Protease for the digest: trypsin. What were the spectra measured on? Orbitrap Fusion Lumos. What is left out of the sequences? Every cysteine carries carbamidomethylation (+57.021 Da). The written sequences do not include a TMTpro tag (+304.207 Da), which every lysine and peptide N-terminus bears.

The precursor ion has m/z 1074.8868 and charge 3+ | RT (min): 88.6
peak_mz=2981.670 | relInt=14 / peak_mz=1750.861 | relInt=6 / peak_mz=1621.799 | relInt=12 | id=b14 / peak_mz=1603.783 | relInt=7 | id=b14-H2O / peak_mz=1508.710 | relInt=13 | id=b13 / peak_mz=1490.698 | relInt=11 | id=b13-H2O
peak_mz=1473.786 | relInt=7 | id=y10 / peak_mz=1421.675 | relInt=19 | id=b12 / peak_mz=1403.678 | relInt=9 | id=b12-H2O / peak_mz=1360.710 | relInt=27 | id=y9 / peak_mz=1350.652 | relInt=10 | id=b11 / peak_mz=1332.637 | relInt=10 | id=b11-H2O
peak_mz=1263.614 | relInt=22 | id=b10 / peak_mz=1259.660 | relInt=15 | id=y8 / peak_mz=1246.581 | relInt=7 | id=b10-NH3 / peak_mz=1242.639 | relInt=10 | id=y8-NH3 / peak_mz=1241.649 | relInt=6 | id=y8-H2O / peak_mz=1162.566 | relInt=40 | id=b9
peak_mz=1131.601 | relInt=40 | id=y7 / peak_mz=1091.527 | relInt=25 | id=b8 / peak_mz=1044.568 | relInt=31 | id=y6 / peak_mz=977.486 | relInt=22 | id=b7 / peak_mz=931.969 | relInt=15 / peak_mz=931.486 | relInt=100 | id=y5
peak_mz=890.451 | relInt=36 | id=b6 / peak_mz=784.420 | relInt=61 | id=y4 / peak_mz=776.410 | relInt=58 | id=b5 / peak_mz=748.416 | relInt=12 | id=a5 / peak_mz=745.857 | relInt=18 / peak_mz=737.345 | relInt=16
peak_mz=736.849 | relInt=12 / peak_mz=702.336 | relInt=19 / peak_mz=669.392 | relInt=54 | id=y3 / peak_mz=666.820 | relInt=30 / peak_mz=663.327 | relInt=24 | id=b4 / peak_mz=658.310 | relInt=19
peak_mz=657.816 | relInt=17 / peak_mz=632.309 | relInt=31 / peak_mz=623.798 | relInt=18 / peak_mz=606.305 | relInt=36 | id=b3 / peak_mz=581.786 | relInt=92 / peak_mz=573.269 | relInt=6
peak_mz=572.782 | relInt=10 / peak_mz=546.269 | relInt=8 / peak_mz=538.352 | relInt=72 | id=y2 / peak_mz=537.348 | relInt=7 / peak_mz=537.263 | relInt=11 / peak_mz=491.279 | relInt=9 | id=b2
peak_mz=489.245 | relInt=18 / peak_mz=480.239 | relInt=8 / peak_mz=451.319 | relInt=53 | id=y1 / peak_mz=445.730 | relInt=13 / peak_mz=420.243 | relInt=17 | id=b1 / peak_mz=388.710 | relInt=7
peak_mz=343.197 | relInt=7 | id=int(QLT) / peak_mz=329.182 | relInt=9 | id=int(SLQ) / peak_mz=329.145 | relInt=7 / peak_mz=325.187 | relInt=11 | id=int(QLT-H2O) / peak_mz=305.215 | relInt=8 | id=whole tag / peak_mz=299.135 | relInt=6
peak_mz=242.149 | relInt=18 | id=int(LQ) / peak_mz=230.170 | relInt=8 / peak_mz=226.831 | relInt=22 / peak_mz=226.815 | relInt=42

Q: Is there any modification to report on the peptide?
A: Yes; deamidation on N3.

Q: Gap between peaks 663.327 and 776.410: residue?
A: Observed difference: 113.083. Matching residue: leucine or isoleucine (L/I). Residue mass: 113.084.

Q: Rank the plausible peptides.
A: DAN(+0.98)GINSNATSASLQLTQSIFDMSK (confidence 99%)